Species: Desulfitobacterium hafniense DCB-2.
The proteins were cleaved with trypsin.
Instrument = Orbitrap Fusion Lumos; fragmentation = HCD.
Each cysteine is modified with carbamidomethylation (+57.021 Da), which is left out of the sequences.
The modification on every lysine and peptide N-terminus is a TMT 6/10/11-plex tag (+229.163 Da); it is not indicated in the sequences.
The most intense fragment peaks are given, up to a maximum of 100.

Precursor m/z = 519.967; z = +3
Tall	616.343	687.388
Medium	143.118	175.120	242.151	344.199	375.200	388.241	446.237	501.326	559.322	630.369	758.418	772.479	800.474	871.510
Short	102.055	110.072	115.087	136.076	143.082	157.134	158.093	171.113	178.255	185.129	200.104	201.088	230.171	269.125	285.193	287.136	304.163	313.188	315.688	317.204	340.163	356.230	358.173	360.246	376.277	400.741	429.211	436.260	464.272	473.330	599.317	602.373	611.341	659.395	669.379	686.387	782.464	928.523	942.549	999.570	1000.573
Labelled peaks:
175.12  y1 +R
304.16  y2 +E
375.20  y3 +A
446.24  y4 +A
559.32  y5 +L
616.34  y6 +G
758.42  y8 +AA
436.26  y9^2 +L
928.52  y10 +G
317.20  b1 +S
388.24  b2 +A
501.33  b3 +L
630.37  b4 +E
687.39  b5 +G
800.47  b6 +L
871.51  b7 +A
942.55  b8 +A
999.57  b9 +G
158.09  y1-NH3
287.14  y2-NH3
358.17  y3-NH3
429.21  y4-NH3
599.32  y6-NH3
669.38  b5-H2O
782.46  b6-H2O
360.25  a2
473.33  a3
602.37  a4
659.40  a5
772.48  a6
115.09  int(AA-CO)
143.08  int(AA)
143.12  int(GL-CO)
157.13  int(AL-CO)
171.11  int(GL)
185.13  int(AL)
200.10  int(AAG)
201.09  int(AE)
242.15  int(GLA)
313.19  int(GLAA)
102.06  imm(E)
230.17  cleaved tag
1000.57  b9 iso1
Matches:
1. SALEGLAAGLAAER, 99%
Modified residues: only the fixed ones | Monoisotopic mass: 1556.8725 Da | Explained intensity: 93% | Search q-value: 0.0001 | From protein: Transcriptional regulator, GntR family (Dhaf_0088, B8FY52) | Neutral mass: 1556.879 Da